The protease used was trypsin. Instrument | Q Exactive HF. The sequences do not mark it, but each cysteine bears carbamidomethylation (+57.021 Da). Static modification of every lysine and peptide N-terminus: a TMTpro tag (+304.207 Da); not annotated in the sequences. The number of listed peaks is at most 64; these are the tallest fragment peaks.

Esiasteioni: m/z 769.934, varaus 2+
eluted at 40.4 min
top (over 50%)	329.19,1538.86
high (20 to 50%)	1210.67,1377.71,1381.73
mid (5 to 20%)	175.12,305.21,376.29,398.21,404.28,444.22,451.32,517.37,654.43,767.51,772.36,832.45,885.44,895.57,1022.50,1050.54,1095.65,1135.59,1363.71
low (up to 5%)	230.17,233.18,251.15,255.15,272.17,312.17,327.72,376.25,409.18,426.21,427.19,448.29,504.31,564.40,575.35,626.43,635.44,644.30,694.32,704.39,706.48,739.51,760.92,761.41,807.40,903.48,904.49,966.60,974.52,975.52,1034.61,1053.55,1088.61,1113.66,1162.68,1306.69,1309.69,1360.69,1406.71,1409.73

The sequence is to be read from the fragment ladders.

The 2+ precursor ion, m/z 769.934, has neutral mass 1537.853 Da.

Reading the y ions from the C-terminus, with water plus a proton (19.018) as the start:
y1 175.12: +156.10 = R
y2 272.17: +97.05 = P
y3 329.19: +57.02 = G
y4 444.22: +115.03 = perhaps D
y6 644.30: +200.08 = a gap, perhaps A + E
y7 772.36: +128.06 = Q
y8 885.44: +113.08 = L/I
y9 1022.50: +137.06 = H
y10 1135.59: +113.09 = L/I
End of the y ladder to MH+: 403.27 = V with the terminal +304.21

With a proton (1.007) as the starting point, the b ladder from the N-terminus reads:
b1 404.28: +403.27 = V with the terminal +304.21
b2 517.37: +113.09 = L/I
b3 654.43: +137.06 = H
b4 767.51: +113.08 = L/I
b5 895.57: +128.06 = Q
b6 966.60: +71.03 = A
b7 1095.65: +129.05 = E
b8 1210.67: +115.02 = perhaps D
End of the b ladder to MH+ - H2O: 310.18 = an open gap

The steps fix VLHLQAE[115.02 Da]GPR, where a mass stands for residues that they leave open. Read L as L or I.

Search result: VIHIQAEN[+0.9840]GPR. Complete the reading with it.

115.02 = N[+0.9840] (calculated 115.027)
Peptide mass: 1537.854 Da (calculated).

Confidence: secure, 99%
Peak assignments:
175.12: y1
272.17: y2
329.19: y3
444.22: y4
644.30: y6
772.36: y7
885.44: y8
1022.50: y9
1135.59: y10
404.28: b1
517.37: b2
654.43: b3
767.51: b4
895.57: b5
448.29: b5++
966.60: b6
1095.65: b7
1210.67: b8
255.15: y2-NH3
312.17: y3-NH3
426.21: y4-H2O
427.19: y4-NH3
376.29: a1
626.43: a3
739.51: a4
760.92: p-H2O++
1538.86: p
251.15: int IH
305.21: tag ion